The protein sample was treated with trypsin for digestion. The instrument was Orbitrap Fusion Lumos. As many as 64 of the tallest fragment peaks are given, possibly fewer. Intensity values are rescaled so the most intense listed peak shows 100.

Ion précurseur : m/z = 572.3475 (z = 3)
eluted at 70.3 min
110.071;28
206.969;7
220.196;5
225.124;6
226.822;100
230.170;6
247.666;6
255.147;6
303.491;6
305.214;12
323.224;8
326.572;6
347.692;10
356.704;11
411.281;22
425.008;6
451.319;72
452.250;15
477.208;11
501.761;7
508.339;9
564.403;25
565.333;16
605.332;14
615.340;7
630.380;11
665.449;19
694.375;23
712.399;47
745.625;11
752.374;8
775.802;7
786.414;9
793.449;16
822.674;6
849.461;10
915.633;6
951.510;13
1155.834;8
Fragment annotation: y1+ (451.319), y2+ (564.403), y3+ (665.449), b1+ (452.250), b2+ (565.333), b3+ (694.375), b4+ (793.449), b6+ (951.510), b3-CH4SO+ (630.380), whole tag (305.214)
ID: (+304.21)-M(+15.99)IEVTGVTLK(+304.21)
Conf.: high
Theoretical neutral mass: 1714.0196 Da | Precursor error: +0.6 ppm | Matched intensity: 36% | Cleavages seen: 8 of 9 | Precursor neutral mass: 1714.021 Da | Stretches of unproven order: T5-G6